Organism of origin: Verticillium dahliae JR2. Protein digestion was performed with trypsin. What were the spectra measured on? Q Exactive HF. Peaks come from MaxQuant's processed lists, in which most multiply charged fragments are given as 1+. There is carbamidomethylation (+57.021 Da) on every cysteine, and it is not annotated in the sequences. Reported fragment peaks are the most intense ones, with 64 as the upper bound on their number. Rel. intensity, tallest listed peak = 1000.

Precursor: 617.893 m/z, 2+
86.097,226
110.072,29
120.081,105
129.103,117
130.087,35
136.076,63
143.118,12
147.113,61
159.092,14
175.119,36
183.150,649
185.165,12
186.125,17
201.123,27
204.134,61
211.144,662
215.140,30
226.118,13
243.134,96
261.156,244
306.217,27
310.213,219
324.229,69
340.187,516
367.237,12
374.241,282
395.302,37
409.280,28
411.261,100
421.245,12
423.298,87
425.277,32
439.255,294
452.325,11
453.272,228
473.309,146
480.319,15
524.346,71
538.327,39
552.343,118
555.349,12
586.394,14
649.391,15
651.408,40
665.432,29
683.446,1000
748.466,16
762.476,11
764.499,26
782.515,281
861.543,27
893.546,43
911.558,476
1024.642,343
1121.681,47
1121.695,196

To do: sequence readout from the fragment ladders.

Taking the precursor at m/z 617.893 with its charge of 2+, we get a neutral mass of 1233.771 Da.

For the y series, read from the C-terminus and start from water plus a proton (19.018):
y1 147.113: +128.095 = K
y2 204.134: +57.021 = G
y3 261.156: +57.022 = G
y4 374.241: +113.085 = L/I
y5 473.309: +99.068 = V
y6 586.394: +113.085 = L/I
y7 683.446: +97.052 = P
y8 782.515: +99.069 = V
y9 911.558: +129.043 = E
y10 1024.642: +113.084 = L/I
y11 1121.695: +97.053 = P
Final y -> MH+: 113.08 = L/I

b ions in order from the N-terminus, measured from a proton (1.007):
b2 211.144: +210.137 = a gap that may be L/I + P (this step gives no order)
b3 324.229: +113.085 = L/I
b4 453.272: +129.043 = E
b5 552.343: +99.071 = V
b6 649.391: +97.048 = P
b7 762.476: +113.085 = L/I
b8 861.543: +99.067 = V

The match is LPLEVPIVIGGK (calculated mass 1233.770 Da). The masses do not tell L from I, so that choice is not read from the ladders.

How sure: 99%
Peak identities: 147.11 (y1), 204.13 (y2), 261.16 (y3), 374.24 (y4), 473.31 (y5), 586.39 (y6), 683.45 (y7), 782.52 (y8), 911.56 (y9), 1024.64 (y10), 1121.70 (y11), 211.14 (b2), 324.23 (b3), 453.27 (b4), 552.34 (b5), 649.39 (b6), 762.48 (b7), 861.54 (b8), 129.10 (y1-H2O), 130.09 (y1-NH3), 186.13 (y2-H2O), 893.55 (y9-H2O), 306.22 (b3-H2O), 183.15 (a2), 425.28 (a4), 524.35 (a5), 215.14 (internal LE-CO), 243.13 (internal LE), 310.21 (internal VPI), 340.19 (internal PLE), 409.28 (internal VPIV), 423.30 (internal PIVI), 439.26 (internal PLEV), 480.32 (internal PIVIG), 86.10 (L/I immonium)